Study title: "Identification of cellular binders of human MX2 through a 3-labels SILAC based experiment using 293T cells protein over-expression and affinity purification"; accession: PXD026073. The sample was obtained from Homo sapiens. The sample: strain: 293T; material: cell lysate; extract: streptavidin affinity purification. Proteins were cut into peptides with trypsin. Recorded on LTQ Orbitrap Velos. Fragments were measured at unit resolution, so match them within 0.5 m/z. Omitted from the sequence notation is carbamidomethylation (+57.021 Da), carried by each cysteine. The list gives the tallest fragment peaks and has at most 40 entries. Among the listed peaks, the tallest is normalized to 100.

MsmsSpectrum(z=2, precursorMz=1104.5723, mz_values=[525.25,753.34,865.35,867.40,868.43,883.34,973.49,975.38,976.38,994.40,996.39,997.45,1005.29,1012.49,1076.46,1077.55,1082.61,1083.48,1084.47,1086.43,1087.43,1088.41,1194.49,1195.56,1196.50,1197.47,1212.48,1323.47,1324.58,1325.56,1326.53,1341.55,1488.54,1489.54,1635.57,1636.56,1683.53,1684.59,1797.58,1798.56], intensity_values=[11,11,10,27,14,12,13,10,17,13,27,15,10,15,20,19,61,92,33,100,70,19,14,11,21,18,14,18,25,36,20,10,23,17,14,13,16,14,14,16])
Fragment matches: 525.25 y4; 753.34 y6; 865.35 b8-18; 867.40 y7; 868.43 y7 M+1; 883.34 b8; 975.38 y16^2; 994.40 b9-18; 996.39 y8; 997.45 y8 M+1; 1012.49 b9; 1083.48 y9; 1084.47 y9 M+1; 1194.49 b11-18; 1195.56 b11-18 M+1; 1196.50 y10; 1197.47 y10 M+1; 1212.48 b11; 1323.47 b12-18; 1325.56 y11; 1326.53 y11 M+1; 1341.55 b12; 1488.54 y12; 1489.54 y12 M+1; 1635.57 y13; 1636.56 y13 M+1; 1797.58 b16; 1798.56 b16 M+1
Leading candidate: STAISLFYELSENDLNFIK(+4)
Assignment confidence: confident
Modifications: a SILAC label on K19
Formula: C101H150[2H]4N22O33
Precursor mass error: +0.0 ppm
Share of listed intensity explained: 59%
Backbone bonds with an ion: 11 of 18
Protein match: Elongation factor 2 (EEF2, P13639)
Residues: 72-90
Observed mass: 2207.130 Da
Residues the ladder does not order: S1-A3, I4-L6, D14-L15, F17-K19